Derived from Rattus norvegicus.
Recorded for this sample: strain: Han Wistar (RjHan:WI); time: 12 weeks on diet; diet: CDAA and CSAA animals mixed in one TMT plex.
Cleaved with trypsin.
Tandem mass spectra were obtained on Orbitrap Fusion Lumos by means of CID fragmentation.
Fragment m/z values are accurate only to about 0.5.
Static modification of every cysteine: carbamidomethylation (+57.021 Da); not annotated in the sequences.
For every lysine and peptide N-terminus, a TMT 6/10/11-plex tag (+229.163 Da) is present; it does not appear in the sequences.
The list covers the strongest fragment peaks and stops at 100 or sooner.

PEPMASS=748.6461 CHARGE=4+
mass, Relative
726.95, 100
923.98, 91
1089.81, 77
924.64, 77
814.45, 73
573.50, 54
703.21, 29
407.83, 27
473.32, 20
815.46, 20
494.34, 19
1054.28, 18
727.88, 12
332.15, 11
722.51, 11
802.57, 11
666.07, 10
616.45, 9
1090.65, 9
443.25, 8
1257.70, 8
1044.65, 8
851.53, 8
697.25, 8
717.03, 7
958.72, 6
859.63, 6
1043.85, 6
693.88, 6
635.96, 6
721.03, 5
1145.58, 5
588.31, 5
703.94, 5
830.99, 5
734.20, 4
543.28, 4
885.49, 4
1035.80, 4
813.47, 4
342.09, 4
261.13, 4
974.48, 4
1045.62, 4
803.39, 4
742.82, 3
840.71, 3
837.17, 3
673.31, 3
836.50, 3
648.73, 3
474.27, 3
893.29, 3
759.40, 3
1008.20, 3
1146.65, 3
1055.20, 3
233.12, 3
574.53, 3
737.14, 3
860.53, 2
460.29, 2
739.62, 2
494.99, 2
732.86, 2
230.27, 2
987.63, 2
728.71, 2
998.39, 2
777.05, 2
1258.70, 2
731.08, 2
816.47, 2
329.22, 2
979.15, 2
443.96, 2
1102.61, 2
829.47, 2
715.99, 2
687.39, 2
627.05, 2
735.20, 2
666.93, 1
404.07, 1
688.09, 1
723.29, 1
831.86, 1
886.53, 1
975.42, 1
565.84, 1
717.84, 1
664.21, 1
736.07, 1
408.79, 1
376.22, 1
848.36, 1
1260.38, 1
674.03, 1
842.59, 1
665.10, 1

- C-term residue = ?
  The residue is lysine (K).

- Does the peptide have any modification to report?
  No, none.

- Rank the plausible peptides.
  SAKEQGATVLCGGEPYAPEDPK
Conf.: 0.99
Other possibilities: -

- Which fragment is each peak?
  473.32 [y2], 588.31 [y3], 814.45 [y5], 407.83 [y5++], 885.49 [y6], 443.25 [y6++], 1145.58 [y8], 573.50 [y8++], 616.45 [b8++], 666.07 [b9++], 722.51 [b10++], 802.57 [b11++], 830.99 [b12++], 859.63 [b13++], 923.98 [b14++], 1054.28 [b16++], 1089.81 [b17++], 1257.70 [y9-NH3], 474.27 [y2 M+1], 815.46 [y5 M+1], 886.53 [y6 M+1], 1146.65 [y8 M+1], 1258.70 [y9-NH3 M+1]

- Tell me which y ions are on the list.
  y2, y3, y5, y6 and y8.

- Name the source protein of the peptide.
  4-trimethylaminobutyraldehyde dehydrogenase (Aldh9a1, Q9JLJ3), residues 345 to 366.

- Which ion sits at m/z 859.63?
  m/z 859.63: b13++, the first 13 residues (SAKEQGATVLCGG), charge 2+.

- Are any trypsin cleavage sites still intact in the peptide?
  1 in total, after K3.